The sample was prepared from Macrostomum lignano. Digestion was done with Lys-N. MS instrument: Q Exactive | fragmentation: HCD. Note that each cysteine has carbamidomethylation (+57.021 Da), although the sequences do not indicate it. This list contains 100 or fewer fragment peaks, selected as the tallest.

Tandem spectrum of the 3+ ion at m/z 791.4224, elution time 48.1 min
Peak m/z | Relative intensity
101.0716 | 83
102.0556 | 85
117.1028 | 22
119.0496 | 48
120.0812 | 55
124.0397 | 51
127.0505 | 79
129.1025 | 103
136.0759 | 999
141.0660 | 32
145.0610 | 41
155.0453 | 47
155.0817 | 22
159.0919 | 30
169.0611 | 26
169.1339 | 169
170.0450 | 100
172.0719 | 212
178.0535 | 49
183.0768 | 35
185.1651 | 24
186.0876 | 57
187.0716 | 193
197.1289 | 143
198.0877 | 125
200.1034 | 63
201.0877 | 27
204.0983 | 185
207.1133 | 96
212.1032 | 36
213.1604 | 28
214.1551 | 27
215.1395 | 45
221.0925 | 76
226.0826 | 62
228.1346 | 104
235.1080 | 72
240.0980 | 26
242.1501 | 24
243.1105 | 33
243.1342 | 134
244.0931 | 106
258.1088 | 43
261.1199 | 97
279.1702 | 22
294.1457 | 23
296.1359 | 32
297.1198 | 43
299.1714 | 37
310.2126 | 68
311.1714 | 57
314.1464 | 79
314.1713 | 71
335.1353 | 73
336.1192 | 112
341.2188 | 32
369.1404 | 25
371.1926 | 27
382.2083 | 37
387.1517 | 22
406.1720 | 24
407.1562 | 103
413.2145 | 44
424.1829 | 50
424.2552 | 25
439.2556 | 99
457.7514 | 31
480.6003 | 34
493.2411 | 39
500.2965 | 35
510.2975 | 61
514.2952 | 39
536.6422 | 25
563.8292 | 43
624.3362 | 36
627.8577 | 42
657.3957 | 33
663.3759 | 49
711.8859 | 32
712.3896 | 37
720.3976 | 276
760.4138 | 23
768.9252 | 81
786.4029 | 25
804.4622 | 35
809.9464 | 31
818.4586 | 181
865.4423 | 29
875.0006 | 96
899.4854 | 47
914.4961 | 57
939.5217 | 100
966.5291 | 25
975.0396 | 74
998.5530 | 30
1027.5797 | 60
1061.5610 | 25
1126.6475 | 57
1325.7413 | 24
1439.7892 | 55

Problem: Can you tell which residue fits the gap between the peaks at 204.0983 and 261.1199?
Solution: The difference is 57.0216, which corresponds to glycine (G), residue mass 57.0215.

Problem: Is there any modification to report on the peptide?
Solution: No, nothing to report.

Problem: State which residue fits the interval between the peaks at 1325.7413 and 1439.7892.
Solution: Observed 114.0479, residue mass 114.0429, matched to asparagine (N).

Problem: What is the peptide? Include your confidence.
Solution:
  KKGTLEEQIVQANPVLEAYGNA (high)

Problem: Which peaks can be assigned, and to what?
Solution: y2 204.0983, y3 261.1199, y4 424.1829, b2++ 129.1025, b6 657.3957, b8 914.4961, b8++ 457.7514, b9 1027.5797, b9++ 514.2952, b10 1126.6475, b10++ 563.8292, b11++ 627.8577, b12 1325.7413, b12++ 663.3759, b13 1439.7892, b13++ 720.3976, b14++ 768.9252, b15++ 818.4586, b16++ 875.0006, b17++ 939.5217, b18++ 975.0396, y2-H2O 186.0876, y2-NH3 187.0716, y3-H2O 243.1105, y3-NH3 244.0931, y4-H2O 406.1720, y4-NH3 407.1562, b13-NH3++ 711.8859, b14-NH3++ 760.4138, b15-NH3++ 809.9464, b18-NH3++ 966.5291, internal PV-CO 169.1339, internal GN 172.0719, internal EA-H2O 183.0768, internal IV-CO 185.1651, internal PV 197.1289, internal QA 200.1034, internal EA 201.0877, internal AY-CO 207.1133, internal NP 212.1032, internal IV 213.1604, internal QI-CO 214.1551, internal TL 215.1395, internal YG 221.0925, internal VQ 228.1346, internal AY 235.1080, internal EQ-H2O 240.0980, internal QI 242.1501, internal LE 243.1342, internal EQ 258.1088, internal VQA 299.1714, internal PVL 310.2126, internal NPV 311.1714, internal QAN 314.1464, internal LEA 314.1713, internal YGN 335.1353, internal QIV 341.2188, internal EEQ-H2O 369.1404, internal EQI 371.1926, internal ANPV 382.2083, internal EEQ 387.1517, internal VQAN 413.2145, internal NPVL 424.2552, internal PVLE 439.2556, Q immonium 101.0716, E immonium 102.0556, Y immonium 136.0759, b13-NH3++ 13C 712.3896

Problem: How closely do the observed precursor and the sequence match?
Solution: The m/z calculates to 791.4201, so the error is +3.0 ppm.

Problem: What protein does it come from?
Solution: Paramyosin (A0A1I8H0I2), residues 261 to 282; the same sequence is also encoded elsewhere (other genes: 9).

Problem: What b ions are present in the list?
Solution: b2, b6, b8, b9, b10, b11, b12, b13, b14, b15, b16, b17 and b18.

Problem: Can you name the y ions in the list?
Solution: y2, y3 and y4.